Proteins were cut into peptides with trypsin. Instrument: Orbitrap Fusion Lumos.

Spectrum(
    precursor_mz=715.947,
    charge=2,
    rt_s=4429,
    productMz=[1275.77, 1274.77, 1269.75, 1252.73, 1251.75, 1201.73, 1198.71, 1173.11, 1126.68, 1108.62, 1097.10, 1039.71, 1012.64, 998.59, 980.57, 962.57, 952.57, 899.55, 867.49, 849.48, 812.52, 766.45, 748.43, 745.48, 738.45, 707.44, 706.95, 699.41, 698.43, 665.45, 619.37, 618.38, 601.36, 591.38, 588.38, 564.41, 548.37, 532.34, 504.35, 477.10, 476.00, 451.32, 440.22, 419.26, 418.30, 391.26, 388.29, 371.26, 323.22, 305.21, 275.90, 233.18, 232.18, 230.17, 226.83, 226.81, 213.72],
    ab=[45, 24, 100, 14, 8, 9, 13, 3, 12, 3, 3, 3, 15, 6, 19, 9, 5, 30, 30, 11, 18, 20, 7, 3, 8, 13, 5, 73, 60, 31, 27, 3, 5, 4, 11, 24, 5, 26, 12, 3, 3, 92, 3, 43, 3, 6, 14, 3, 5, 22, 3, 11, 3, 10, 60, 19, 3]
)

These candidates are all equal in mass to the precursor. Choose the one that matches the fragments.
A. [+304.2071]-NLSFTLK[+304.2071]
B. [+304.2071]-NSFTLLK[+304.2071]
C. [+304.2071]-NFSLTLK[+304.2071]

Candidate A, [+304.2071]-NLSFTLK[+304.2071]. The b and y ions that match come to 12 for A, 6 for B and 8 for C.

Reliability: near certain
Matched peaks: y1 = 451.32 | y2 = 564.41 | y3 = 665.45 | y4 = 812.52 | y5 = 899.55 | y6 = 1012.64 | b1 = 419.26 | b2 = 532.34 | b3 = 619.37 | b4 = 766.45 | b5 = 867.49 | b6 = 980.57 | b3-H2O = 601.36 | b4-H2O = 748.43 | b5-H2O = 849.48 | b6-H2O = 962.57 | a1 = 391.26 | a2 = 504.35 | a3 = 591.38 | a4 = 738.45 | precursor-H2O++ = 706.95 | precursor-NH3++ = 707.44 | cleaved tag = 305.21